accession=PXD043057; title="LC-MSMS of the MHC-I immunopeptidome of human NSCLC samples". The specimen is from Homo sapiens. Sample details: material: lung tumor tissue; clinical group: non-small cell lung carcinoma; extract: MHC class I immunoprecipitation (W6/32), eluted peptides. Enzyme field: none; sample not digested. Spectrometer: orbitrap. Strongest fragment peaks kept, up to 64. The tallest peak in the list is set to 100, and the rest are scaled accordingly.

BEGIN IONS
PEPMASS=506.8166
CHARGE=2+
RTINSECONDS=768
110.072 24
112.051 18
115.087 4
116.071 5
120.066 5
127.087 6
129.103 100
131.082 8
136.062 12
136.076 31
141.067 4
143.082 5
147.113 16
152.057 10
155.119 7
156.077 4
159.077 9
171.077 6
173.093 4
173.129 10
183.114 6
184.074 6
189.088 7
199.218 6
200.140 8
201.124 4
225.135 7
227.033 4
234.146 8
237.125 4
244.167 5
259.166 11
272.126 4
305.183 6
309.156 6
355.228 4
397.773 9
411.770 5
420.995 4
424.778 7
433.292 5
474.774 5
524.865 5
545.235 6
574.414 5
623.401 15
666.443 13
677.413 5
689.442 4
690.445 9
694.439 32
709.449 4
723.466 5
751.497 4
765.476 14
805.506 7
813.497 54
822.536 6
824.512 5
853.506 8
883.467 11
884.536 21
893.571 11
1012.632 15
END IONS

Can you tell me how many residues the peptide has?
Its length is 9 residues.

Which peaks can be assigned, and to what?
120.066 [y1] | 173.093 [y2-H2O] | 183.114 [b2-NH3] | 200.140 [b2] | 355.228 [b6^2] | 411.770 [b7^2] | 709.449 [b6] | 805.506 [b7-NH3] | 813.497 [y7] | 822.536 [b7] | 884.536 [y8] | 893.571 [b8] | 1012.632 [prec]

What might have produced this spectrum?
KAPRKQLAT
Chance of being right: 99%

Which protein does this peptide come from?
Histone H3.3 (H3-3A, P84243), residues 15 to 23; it is shared, with other genes numbering 5.

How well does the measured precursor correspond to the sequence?
m/z (calc) = 506.8167; error = -0.3 ppm.

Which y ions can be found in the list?
y1, y7 and y8.

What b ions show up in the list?
b2, b6, b7 and b8.